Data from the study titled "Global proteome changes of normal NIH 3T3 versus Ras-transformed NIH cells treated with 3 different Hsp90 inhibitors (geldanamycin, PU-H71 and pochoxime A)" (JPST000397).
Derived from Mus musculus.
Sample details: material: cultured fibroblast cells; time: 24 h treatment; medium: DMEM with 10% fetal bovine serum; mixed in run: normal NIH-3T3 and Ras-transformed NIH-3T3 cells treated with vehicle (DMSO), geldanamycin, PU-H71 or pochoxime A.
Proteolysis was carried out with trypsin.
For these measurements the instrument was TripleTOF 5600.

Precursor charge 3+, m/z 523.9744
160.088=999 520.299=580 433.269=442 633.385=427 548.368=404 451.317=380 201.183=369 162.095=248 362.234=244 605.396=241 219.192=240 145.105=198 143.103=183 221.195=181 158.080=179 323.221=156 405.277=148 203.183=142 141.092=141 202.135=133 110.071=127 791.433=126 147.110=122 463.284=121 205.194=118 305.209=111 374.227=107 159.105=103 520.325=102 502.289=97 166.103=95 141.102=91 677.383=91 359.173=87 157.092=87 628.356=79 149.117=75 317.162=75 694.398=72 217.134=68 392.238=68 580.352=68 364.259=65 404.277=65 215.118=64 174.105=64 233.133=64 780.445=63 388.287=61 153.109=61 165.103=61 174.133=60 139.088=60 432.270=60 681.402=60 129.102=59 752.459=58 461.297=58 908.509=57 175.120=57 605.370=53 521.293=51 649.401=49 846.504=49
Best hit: [+304.2054]-SAGLFQNPK[+304.2054]
Posterior probability: 99%
Elemental formula: C57[13C]14H116N18[15N]2O19
Calculated monoisotopic mass: 1568.9136 Da
Backbone bonds with an ion: 8 of 8
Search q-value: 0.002
Protein: Copper chaperone for superoxide dismutase (Ccs, Q9WU84)
Protein positions: 233-241
Taxon: Mus musculus
Neutral mass: 1568.901 Da
Stretches of unproven order: none
Ion assignments: 520.299 (b3), 633.385 (b4), 548.368 (y2), 451.317 (y1), 463.284 (b2), 305.209 (intact tag), 502.289 (b3-H2O), 392.238 (b1), 780.445 (b5), 752.459 (a5), 908.509 (b6)